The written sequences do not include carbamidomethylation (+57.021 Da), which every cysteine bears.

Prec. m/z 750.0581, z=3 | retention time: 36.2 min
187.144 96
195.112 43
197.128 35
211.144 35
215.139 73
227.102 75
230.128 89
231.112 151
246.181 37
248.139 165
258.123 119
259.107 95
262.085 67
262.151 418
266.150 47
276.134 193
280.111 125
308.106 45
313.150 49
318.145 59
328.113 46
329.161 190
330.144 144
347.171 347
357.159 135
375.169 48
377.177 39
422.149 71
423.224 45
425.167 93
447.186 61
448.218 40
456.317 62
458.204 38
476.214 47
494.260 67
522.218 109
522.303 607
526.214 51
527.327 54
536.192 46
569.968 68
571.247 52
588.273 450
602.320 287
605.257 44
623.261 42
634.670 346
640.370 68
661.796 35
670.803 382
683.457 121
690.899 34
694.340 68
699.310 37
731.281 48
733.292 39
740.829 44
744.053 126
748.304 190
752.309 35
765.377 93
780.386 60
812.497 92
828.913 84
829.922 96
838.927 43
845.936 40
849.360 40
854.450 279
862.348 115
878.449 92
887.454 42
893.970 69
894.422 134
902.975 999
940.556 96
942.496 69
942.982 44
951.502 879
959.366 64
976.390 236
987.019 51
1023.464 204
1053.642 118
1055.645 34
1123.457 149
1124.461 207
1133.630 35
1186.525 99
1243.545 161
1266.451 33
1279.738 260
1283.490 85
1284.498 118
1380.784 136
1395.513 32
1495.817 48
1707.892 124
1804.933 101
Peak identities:
246.18	y2
456.32	y4
683.46	y6
812.50	y7
940.56	y8
1053.64	y9
527.33	y9²⁺
1279.74	y11
640.37	y11²⁺
1380.78	y12
690.90	y12²⁺
1495.82	y13
1707.89	y15
854.45	y15²⁺
1804.93	y16
902.98	y16²⁺
951.50	y17²⁺
634.67	y17³⁺
987.02	y18²⁺
276.13	b2
347.17	b3
845.94	y15-NH3²⁺
893.97	y16-H2O²⁺
942.50	y17-H2O²⁺
942.98	y17-NH3²⁺
258.12	b2-H2O
259.11	b2-NH3
329.16	b3-H2O
330.14	b3-NH3
248.14	a2
744.05	precursor-H2O³⁺
195.11	int. PP
211.14	int. PI
227.10	int. PE
266.15	int. APP
328.11	int. PDD
425.17	int. PPDD
522.22	int. PPPDD
526.21	int. PPDDT
Best candidate: QFAPPPDDTPELQEARPIVK [0.99]
Elemental formula: C101H158N26O32 | Error: -0.5 ppm | Backbone bonds with an ion: 13 of 19 | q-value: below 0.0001 | Taxon: Chaetomium thermophilum | Stretches of unproven order: Q1-F2, P6-D7, P10-E11, A15-R16, P17-I18, V19-K20
Likely interfering peptide: TGPGYEEAAEAFEK/2 at m/z 749.84, with b4 313.15, y3 423.22, b5 476.21, y4 494.26, b6 605.26, y6 694.34, y7 765.38, y8 894.42, y9 1023.46, y10 1186.53, y11 1243.55

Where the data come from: This one is from Thermochaetoides thermophila. Digest: trypsin. Data were collected with HCD fragmentation on Orbitrap Fusion Lumos.